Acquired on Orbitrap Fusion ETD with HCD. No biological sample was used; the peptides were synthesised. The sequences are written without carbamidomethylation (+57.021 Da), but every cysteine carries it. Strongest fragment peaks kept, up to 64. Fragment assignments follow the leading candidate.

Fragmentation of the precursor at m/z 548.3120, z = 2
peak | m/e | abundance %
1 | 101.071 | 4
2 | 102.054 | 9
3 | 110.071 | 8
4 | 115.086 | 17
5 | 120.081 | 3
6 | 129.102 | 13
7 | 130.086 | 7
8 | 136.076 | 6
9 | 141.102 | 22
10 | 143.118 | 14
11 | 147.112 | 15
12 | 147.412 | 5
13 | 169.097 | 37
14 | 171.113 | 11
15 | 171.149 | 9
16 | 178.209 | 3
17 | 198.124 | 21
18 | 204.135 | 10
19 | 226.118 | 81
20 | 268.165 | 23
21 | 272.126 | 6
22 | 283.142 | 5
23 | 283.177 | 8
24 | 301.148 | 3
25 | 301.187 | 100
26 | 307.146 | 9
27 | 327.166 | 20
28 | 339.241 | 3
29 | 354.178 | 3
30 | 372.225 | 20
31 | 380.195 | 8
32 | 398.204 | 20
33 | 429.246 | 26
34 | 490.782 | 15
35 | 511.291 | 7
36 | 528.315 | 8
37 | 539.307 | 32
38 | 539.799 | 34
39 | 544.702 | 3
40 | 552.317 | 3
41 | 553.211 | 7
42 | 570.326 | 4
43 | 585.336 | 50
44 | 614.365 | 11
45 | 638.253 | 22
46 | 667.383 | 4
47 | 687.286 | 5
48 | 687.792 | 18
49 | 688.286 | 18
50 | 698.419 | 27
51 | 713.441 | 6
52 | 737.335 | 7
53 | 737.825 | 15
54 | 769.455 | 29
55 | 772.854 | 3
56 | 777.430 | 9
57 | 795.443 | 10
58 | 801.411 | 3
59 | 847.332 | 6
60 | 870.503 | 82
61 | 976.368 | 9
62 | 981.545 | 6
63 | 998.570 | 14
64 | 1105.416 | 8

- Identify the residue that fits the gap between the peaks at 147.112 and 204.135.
  Between the peaks lies a gap of 57.023, matching glycine (G), for which the residue mass is 57.021.

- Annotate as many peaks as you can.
  101.071 [Imm-Q] | 129.102 [y(1)-H2O] | 130.086 [y(1)-NH3] | 141.102 [AP-CO internal] | 143.118 [IG-CO internal] | 147.112 [y(1)] | 169.097 [AP internal] | 171.113 [IG internal] | 198.124 [a(2)] | 204.135 [y(2)] | 226.118 [b(2)] | 283.142 [GAPG internal] | 283.177 [y(3)-H2O] | 301.148 [QTA internal] | 301.187 [y(3)] | 327.166 [b(3)] | 372.225 [y(4)] | 380.195 [b(4)-H2O] | 398.204 [b(4)] | 429.246 [y(5)] | 490.782 [y(11)-H2O^2] | 511.291 [b(5)] | 528.315 [y(6)] | 539.307 [precursor-H2O^2] | 539.799 [precursor-NH3^2] | 585.336 [y(7)] | 667.383 [b(7)] | 698.419 [y(8)] | 769.455 [y(9)] | 777.430 [b(9)-H2O] | 795.443 [b(9)] | 870.503 [y(10)] | 981.545 [y(11)-NH3] | 998.570 [y(11)]

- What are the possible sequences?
  PQTAIGVGAPGK
Confidence: 99%

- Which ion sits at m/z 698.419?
  The peak at m/z 698.419 is y(8): the last 8 residues (IGVGAPGK), charge 1+.